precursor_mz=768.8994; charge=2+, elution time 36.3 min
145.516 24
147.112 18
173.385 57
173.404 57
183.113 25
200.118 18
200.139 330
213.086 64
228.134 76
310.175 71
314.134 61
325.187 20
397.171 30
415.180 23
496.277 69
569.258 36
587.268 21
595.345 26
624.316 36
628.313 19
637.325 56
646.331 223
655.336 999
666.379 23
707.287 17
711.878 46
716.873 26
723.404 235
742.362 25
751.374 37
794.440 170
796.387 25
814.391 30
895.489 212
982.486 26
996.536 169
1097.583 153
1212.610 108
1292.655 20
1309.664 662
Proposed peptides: {"NLPDTTTAGAVSVYK": "99%"}
Mods: none | Chemical formula: C67H109N17O24 | Calculated mass: 1535.7831 Da | Cleavages seen: 13 of 14 | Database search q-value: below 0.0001 | Protein match: Periplasmic oligopeptide-binding protein (oppA, A0A0D8FXN5) | Position in protein: 228-242 | Order taken from the database: S12-V13
Fragment matches: y13++ 655.336 | y13+ 1309.664 | a2+ 200.139 | y7+ 723.404 | y13-H2O++ 646.331 | y9+ 895.489 | y8+ 794.440 | y10+ 996.536 | y11+ 1097.583 | y12+ 1212.610 | b2+ 228.134 | y2+ 310.175 | y4+ 496.277 | int(PD) 213.086 | int(PDT) 314.134 | y14++ 711.878 | b8+ 814.391 | y5+ 595.345 | b8-H2O+ 796.387 | y6+ 666.379 | int(PDTT) 415.180 | int(PDTTTA) 587.268 | b3+ 325.187 | y1+ 147.112

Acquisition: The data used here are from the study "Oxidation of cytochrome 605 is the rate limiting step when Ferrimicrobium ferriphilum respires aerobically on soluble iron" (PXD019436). Material from Ferrimicrobium acidiphilum DSM 19497 was analysed. Protein cleavage by trypsin. MS/MS on Orbitrap Fusion, fragmentation by HCD.